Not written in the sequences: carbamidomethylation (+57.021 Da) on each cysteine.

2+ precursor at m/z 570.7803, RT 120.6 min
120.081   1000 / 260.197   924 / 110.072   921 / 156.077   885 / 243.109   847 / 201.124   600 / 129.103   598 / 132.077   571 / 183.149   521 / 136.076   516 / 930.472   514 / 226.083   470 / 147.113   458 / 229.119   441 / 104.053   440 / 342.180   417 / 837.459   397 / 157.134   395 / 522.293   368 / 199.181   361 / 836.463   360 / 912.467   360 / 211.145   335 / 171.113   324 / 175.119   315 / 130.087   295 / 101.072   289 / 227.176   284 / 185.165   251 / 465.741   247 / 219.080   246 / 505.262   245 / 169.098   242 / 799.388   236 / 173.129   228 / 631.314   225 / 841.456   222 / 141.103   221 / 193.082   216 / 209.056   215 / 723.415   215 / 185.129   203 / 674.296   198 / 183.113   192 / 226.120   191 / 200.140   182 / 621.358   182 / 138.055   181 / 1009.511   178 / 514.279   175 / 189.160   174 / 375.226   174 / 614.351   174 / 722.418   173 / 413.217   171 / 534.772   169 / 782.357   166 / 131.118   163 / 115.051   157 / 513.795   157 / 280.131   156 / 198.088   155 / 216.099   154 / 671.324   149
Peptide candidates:
- MPLQELCLH (confidence 99%)
PTMs: only the fixed ones | Precursor error: -0.6 ppm | Share of listed intensity explained: 20% | Bonds covered: 5 of 8 | Order taken from the database: E5-L8
Peaks accounted for:
120.081   1000 = n/a / 260.197   924 = n/a / 110.072   921 = imm(H) / 156.077   885 = y1+ / 243.109   847 = n/a / 201.124   600 = n/a / 129.103   598 = n/a / 132.077   571 = n/a / 183.149   521 = n/a / 136.076   516 = n/a / 930.472   514 = n/a / 226.083   470 = n/a / 147.113   458 = n/a / 229.119   441 = n/a / 104.053   440 = imm(M) / 342.180   417 = b3+ / 837.459   397 = n/a / 157.134   395 = n/a / 522.293   368 = n/a / 199.181   361 = n/a / 836.463   360 = n/a / 912.467   360 = y7+ / 211.145   335 = n/a / 171.113   324 = n/a / 175.119   315 = n/a / 130.087   295 = n/a / 101.072   289 = imm(Q) / 227.176   284 = n/a / 185.165   251 = n/a / 465.741   247 = n/a / 219.080   246 = n/a / 505.262   245 = y8++ / 169.098   242 = n/a / 799.388   236 = y6+ / 173.129   228 = n/a / 631.314   225 = n/a / 841.456   222 = n/a / 141.103   221 = n/a / 193.082   216 = n/a / 209.056   215 = n/a / 723.415   215 = n/a / 185.129   203 = n/a / 674.296   198 = n/a / 183.113   192 = n/a / 226.120   191 = n/a / 200.140   182 = n/a / 621.358   182 = n/a / 138.055   181 = n/a / 1009.511   178 = y8+ / 514.279   175 = n/a / 189.160   174 = n/a / 375.226   174 = n/a / 614.351   174 = n/a / 722.418   173 = n/a / 413.217   171 = n/a / 534.772   169 = n/a / 782.357   166 = y6-NH3+ / 131.118   163 = n/a / 115.051   157 = n/a / 513.795   157 = n/a / 280.131   156 = n/a / 198.088   155 = n/a / 216.099   154 = n/a / 671.324   149 = y5+

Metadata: Experimental condition: organism: Gallus gallus; fraction: high-pH fraction 7. The sample was digested using trypsin. For these measurements the instrument was Q Exactive and fragmentation was done by HCD.